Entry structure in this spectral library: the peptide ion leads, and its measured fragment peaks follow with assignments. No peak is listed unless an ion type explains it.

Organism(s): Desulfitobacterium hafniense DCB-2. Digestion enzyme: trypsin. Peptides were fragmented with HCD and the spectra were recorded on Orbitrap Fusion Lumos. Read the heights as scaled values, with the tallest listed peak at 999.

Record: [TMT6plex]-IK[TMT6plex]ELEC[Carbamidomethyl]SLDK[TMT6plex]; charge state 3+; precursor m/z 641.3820
230.171 999 cleaved tag
315.261 145 a1
343.256 158 b1
350.762 77 b2++
376.278 741 y1
415.283 476 b3++
471.826 192 b4++
491.306 361 y2
536.348 339 b5++
604.391 187 y3
616.363 185 b6++
635.380 56 precursor-H2O+++
635.714 199 precursor-NH3+++
650.874 68 b7-H2O++
659.880 172 b7++
691.423 278 y4
700.517 48 b2
716.422 56 b8++
716.924 67 b8++ isotope
773.936 266 b9++
774.437 411 b9++ isotope
790.447 131 y9++
790.948 207 y9++ isotope
801.565 34 a3
829.560 99 b3
834.430 28 y5-NH3
851.454 264 y5
942.644 53 b4
962.488 41 y6-H2O
980.498 175 y6
1043.693 33 a5
1071.688 91 b5
1093.583 118 y7
1204.615 48 y8-H2O
1222.625 77 y8
1231.720 27 b6
1546.864 37 b9
1547.867 51 b9 isotope
Estimated confidence: 0.99

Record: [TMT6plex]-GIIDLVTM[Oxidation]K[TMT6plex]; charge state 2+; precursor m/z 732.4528
230.171 186 cleaved tag
259.198 19 a1
287.193 104 b1
342.204 13 internal IID
372.283 123 a2
376.278 73 y1
400.278 159 b2
459.315 80 y2-CH4SO
485.368 39 a3
513.363 79 b3
560.364 141 y3-CH4SO
600.395 26 a4
624.362 25 y3
628.390 454 b4
659.433 74 y4-CH4SO
700.453 999 precursor-CH4SO++
713.480 60 a5
741.475 188 b5
772.517 137 y5-CH4SO
812.549 45 a6
836.516 18 y5
840.544 164 b6
887.545 97 y6-CH4SO
913.597 21 a7
923.581 25 b7-H2O
941.592 65 b7
951.543 13 y6
1000.629 78 y7-CH4SO
1024.629 22 b8-CH4SO
1064.628 11 y7
1113.712 17 y8-CH4SO
Estimated confidence: 0.99

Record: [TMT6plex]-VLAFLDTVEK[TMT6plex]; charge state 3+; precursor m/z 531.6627
102.055 12 Imm-E
120.081 251 Imm-F
173.129 151 internal TV-CO
183.113 32 internal TV-H2O
189.087 40 internal DT-CO
199.072 59 internal DT-H2O
201.124 63 internal TV
217.082 44 internal DT
229.119 78 internal LD
230.171 298 cleaved tag
233.165 34 internal FL-CO
244.158 26 y2-H2O++
261.161 22 internal FL
301.245 70 a1
329.240 200 b1
359.250 10 y1-NH3
376.188 24 internal FLD
376.277 446 y1
414.329 25 a2
442.325 255 b2
485.367 41 a3
487.310 116 y2-H2O
505.320 999 y2
513.362 806 b3
604.389 214 y3
632.436 122 a4
660.431 853 b4
687.426 14 y4-H2O
705.437 80 y4
745.522 17 a5
773.515 144 b5
802.453 63 y5-H2O
820.464 87 y5
888.542 305 b6
961.594 18 a7
971.579 120 b7-H2O
989.590 43 b7
Estimated confidence: 0.99

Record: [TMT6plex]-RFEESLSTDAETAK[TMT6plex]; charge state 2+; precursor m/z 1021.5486
230.171 711 cleaved tag
376.278 415 y1
386.273 205 b1
447.315 240 y2
505.347 46 a2
516.316 53 b2-NH3
533.343 42 b2
548.364 285 y3
634.391 101 a3
645.359 142 b3-NH3
647.831 147 b9++
662.386 174 b3
677.407 86 y4
683.350 31 b10++
747.871 41 b11++
748.444 511 y5
763.434 115 a4
774.402 187 b4-NH3
791.429 203 b4
850.466 43 a5
860.450 34 b5-H2O
861.435 194 b5-NH3
863.472 74 y6
878.461 57 b5
963.551 94 a6
964.522 67 y7
974.519 128 b6-NH3
991.539 94 b6
1012.544 171 precursor-H2O++
1013.037 408 precursor-NH3++
1033.550 35 y8-H2O
1050.583 41 a7
1051.553 116 y8
1061.552 79 b7-NH3
1078.579 39 b7
1151.632 45 a8
1162.609 27 b8-NH3
1164.637 52 y9
1179.629 51 b8
1251.666 96 y10
1276.643 74 b9-H2O
1277.628 265 b9-NH3
1294.653 999 b9
1348.665 45 b10-NH3
1365.691 42 b10
1380.712 58 y11
1466.739 123 a11
1477.709 50 b11-NH3
1494.734 123 b11
1567.787 51 a12
1577.771 27 b12-H2O
1578.764 34 b12-NH3
1595.787 29 b12
1638.823 94 y13-H2O
1656.823 42 y13
1666.819 57 b13
Estimated confidence: 0.99